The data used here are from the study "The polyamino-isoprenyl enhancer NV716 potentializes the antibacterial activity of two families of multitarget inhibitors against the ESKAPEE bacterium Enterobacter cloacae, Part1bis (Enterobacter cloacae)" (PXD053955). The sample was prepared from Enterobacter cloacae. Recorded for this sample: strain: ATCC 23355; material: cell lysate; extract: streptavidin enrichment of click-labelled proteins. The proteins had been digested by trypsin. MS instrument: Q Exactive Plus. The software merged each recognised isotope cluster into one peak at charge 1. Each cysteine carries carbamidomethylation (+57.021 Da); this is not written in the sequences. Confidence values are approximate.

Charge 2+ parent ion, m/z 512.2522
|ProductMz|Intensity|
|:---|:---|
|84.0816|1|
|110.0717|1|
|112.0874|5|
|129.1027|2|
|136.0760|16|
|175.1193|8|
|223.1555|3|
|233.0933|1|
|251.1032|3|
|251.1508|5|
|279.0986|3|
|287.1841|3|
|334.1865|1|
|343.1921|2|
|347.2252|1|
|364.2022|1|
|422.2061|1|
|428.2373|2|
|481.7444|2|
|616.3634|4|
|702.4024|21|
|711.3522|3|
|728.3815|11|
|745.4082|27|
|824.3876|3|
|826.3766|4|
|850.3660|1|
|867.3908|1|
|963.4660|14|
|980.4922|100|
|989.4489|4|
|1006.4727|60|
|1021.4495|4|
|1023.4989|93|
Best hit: YDEK(carb)NRR
Confidence in the match: 0.65
Lower-ranked matches: (carb)-YDEKNRR (confidence 0.05)
The site of the modification is ambiguous.
Precursor neutral mass: 1022.490 Da
Fragment matches for the leading candidate:
* 175.1193 = y1 +R
* 616.3634 = y4 +K(carb)NR
* 745.4082 = y5 +E
* 279.0986 = b2 +YD
* 428.2373 = y3-NH3
* 728.3815 = y5-NH3
* 364.2022 = y5-H2O++
* 422.2061 = y6-NH3++
* 251.1032 = a2
* 1023.4989 = p
* 112.0874 = imm R-NH3
* 136.0760 = imm Y